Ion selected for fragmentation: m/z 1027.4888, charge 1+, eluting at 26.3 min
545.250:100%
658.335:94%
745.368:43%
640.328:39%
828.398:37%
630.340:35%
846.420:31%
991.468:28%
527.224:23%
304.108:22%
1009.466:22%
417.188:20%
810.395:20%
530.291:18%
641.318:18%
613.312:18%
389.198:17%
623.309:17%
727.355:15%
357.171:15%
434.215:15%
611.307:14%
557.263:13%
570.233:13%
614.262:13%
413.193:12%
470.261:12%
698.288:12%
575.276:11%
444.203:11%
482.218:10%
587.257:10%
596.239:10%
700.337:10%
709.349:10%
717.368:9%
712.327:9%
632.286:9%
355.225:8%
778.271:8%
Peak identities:
| m/z | ion |
|---|---|
| 304.108 | b3 |
| 355.225 | LQL internal |
| 357.171 | DLQ internal |
| 389.198 | a4 |
| 417.188 | b4 |
| 444.203 | SDLQ internal |
| 470.261 | DLQL internal |
| 527.224 | b5-H2O |
| 545.250 | b5 |
| 611.307 | y5 |
| 630.340 | a6 |
| 640.328 | b6-H2O |
| 641.318 | b6-NH3 |
| 658.335 | b6 |
| 717.368 | a7 |
| 727.355 | b7-H2O |
| 745.368 | b7 |
| 828.398 | b8-H2O |
| 846.420 | b8 |
| 1009.466 | prec-H2O |
Ranked matches: {"TSDLQLSTY": 0.99}
Modified residues: none
Elemental formula: C44H70N10O18
Monoisotopic mass: 1026.4870 Da
Matched intensity: 69%
Cleavages seen: 6 of 8
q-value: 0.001
Protein's organism: Homo sapiens
Residues the ladder does not order: T1-D3

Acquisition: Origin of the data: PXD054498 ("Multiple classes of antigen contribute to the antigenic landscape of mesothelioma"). The biological source of the sample is Homo sapiens. The sample: material: pleural effusion cells; clinical group: epithelioid malignant pleural mesothelioma; extract: HLA class I peptides (W6/32 immunoprecipitation). These are peptides measured without any protease digest. Instrument of acquisition: Bruker Daltonics timsTOF series.